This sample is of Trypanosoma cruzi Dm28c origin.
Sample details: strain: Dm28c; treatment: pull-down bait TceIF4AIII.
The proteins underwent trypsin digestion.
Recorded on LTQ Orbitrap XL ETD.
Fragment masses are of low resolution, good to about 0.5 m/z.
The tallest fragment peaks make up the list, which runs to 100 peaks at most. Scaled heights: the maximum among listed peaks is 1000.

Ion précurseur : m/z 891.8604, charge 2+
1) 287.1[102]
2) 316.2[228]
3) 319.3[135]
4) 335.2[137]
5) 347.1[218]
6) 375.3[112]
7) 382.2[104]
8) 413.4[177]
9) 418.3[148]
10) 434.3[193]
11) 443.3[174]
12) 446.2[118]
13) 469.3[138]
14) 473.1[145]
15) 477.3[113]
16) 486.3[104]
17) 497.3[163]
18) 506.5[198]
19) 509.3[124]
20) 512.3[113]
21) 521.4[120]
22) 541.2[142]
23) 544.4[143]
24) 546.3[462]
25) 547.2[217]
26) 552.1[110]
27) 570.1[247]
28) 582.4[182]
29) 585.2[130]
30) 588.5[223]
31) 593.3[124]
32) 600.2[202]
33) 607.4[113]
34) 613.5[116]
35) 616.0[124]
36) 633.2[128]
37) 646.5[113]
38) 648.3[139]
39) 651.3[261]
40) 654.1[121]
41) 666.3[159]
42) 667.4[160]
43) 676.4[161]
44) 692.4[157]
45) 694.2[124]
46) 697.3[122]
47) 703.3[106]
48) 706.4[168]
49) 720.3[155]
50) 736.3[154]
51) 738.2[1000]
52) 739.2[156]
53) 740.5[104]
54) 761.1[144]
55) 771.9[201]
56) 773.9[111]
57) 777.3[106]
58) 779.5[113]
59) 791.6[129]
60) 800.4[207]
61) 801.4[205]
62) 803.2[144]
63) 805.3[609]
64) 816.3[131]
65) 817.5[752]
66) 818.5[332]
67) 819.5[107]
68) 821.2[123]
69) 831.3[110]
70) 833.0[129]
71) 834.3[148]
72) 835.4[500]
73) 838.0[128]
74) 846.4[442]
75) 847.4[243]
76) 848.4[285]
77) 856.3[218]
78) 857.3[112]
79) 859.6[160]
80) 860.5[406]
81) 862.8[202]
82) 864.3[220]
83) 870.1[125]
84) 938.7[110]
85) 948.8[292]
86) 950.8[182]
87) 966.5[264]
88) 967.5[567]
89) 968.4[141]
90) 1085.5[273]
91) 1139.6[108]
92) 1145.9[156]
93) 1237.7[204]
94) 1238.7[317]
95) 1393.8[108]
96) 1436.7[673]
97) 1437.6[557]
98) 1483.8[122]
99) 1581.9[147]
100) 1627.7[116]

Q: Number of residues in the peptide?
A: 15 residues in total.

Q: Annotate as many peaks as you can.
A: 347.1 (y3), 720.3 (y7), 817.5 (y8), 1237.7 (y11), 546.3 (b4), 706.4 (b5), 835.4 (b6), 966.5 (b7), 1436.7 (b12), 800.4 (y8-NH3), 413.4 (b3-H2O), 547.2 (b4 iso1), 818.5 (y8 iso1), 1437.6 (b12 iso1)

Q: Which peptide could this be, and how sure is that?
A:
1. (pyro)-QRYDC(cam)EMPGNSDTAR | 99%

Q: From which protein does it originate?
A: Uncharacterized protein (TCDM_04906, V5BF96), residues 406 to 420.

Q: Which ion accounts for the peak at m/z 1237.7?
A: That peak, m/z 1237.7, is y11: the last 11 residues (CEMPGNSDTAR), charge 1+.

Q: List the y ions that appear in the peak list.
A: y3, y7, y8 and y11.

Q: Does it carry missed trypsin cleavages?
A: 1, C-terminal to R2.